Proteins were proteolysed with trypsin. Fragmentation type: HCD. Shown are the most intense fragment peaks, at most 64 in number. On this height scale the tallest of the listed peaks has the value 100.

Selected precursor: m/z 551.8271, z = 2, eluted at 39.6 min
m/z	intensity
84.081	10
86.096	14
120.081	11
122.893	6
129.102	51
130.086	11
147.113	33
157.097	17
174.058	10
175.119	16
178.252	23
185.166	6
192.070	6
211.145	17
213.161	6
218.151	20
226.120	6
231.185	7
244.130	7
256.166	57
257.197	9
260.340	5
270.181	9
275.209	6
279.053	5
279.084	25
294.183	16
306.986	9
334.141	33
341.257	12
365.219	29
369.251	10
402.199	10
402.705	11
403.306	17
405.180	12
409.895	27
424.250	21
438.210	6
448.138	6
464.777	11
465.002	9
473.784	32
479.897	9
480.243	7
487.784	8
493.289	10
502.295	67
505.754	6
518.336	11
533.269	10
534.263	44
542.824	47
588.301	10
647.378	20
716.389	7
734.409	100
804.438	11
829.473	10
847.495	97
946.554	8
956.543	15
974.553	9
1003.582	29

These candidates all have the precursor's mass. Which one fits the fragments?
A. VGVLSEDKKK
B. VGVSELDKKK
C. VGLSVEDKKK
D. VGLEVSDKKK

Option: A; peptide: VGVLSEDKKK.

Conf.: 0.99
Peak assignments: imm(K-NH3) = 84.08, imm(L/I) = 86.10, a2 = 129.10, y1-NH3 = 130.09, y1 = 147.11, b2 = 157.10, internal VL-CO = 185.17, internal VL = 213.16, internal DK = 244.13, b3 = 256.17, y2-H2O = 257.20, internal GVL = 270.18, y2 = 275.21, a4 = 341.26, b4 = 369.25, y3 = 403.31, y7(2+) = 424.25, y8-H2O(2+) = 464.78, y8(2+) = 473.78, y9-H2O(2+) = 493.29, y9(2+) = 502.30, y4 = 518.34, prec-H2O(2+) = 542.82, y5 = 647.38, y6-H2O = 716.39, y6 = 734.41, y7-H2O = 829.47, y7 = 847.50, y8 = 946.55, b9 = 956.54, y9 = 1003.58